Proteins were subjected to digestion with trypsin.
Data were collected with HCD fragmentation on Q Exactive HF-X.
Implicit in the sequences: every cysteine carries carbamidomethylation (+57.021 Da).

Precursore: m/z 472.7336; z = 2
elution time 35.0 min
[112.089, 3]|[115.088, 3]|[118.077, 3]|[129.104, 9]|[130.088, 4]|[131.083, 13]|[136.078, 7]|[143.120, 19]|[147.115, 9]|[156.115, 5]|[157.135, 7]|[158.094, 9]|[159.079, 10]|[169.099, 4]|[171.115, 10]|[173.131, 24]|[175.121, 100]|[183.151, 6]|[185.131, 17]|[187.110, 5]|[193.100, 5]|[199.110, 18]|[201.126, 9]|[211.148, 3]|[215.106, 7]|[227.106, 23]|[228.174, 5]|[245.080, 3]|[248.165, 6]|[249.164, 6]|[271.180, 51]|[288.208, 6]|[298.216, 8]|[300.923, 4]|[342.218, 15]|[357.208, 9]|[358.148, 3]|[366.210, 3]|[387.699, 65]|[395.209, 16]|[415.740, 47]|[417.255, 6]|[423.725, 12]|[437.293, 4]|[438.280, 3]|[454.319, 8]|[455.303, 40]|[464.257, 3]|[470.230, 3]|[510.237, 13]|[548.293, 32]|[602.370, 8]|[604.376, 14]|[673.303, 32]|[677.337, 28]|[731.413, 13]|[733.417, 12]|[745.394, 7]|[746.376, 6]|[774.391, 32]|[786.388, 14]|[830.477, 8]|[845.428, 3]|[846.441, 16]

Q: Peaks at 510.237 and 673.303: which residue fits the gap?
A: Gap: 163.066 | Match: tyrosine (Y) | Residue mass: 163.063

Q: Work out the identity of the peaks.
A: 112.089 = Imm-R-NH3, 131.083 = a2, 136.078 = Imm-Y, 158.094 = y1-NH3, 159.079 = b2, 175.121 = y1, 395.209 = y3, 510.237 = y4, 673.303 = y5, 786.388 = y6

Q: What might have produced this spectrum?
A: SAIYDGYR
Match probability: 99%
Runners-up: nothing close

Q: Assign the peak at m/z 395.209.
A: The signal at m/z 395.209 corresponds to y3, namely the last 3 residues (GYR), charge 1+.

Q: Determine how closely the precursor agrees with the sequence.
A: Theoretical m/z = 472.7272, thus error = +13.4 ppm.

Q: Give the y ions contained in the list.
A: y1, y3, y4, y5 and y6.